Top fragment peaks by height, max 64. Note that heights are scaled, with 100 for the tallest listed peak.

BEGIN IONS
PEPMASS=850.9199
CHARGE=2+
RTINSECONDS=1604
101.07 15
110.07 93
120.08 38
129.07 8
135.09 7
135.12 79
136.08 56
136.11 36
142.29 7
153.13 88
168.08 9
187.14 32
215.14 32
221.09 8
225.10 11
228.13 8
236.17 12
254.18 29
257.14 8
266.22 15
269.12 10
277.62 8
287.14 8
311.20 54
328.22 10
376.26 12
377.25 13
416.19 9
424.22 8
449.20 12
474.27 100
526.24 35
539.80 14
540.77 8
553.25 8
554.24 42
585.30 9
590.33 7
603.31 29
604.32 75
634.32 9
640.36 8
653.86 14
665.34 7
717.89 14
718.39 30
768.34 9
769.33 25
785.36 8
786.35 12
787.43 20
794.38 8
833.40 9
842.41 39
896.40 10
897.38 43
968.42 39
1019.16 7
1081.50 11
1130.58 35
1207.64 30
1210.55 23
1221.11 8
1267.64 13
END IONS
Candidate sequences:
1. QGTFHSQQALEYGTK[Label:13C(6)] (high)
Modified residues: a heavy SILAC label on K15; Theoretical neutral mass: 1699.8261 Da; Mass error: -0.5 ppm; Matched intensity: 70%; Cleavages seen: 10 of 14; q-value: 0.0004; Organism: Mus musculus
Peak labels: y4 (474.27); immonium H (110.07); y1 (153.13); y1-H2O (135.12); immonium Y (136.08); y3 (311.20); b8-NH3 (897.38); b5-NH3 (554.24); b9-NH3 (968.42); prec-NH3++ (842.41); immonium F (120.08); y1-NH3 (136.11); y10 (1130.58); y5 (603.31); y2 (254.18); b7-NH3 (769.33); b11-NH3 (1210.55); y7 (787.43); a1 (101.07); y11 (1267.64); b7 (786.35); b8-NH3++ (449.20); y2-H2O (236.17); b10-NH3 (1081.50); HS internal (225.10); b3-H2O (269.12); b8-H2O (896.40); b2-H2O (168.08); y11++ (634.32); y5-H2O (585.30); b4-H2O (416.19); b7-H2O (768.34); b3 (287.14); YG internal (221.09); b10-H2O++ (540.77); b5-H2O (553.25)

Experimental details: Sample origin: Mus musculus. Sample details: treatment: germ-free. Proteins were cut into peptides with trypsin. Fragment ions were generated by HCD.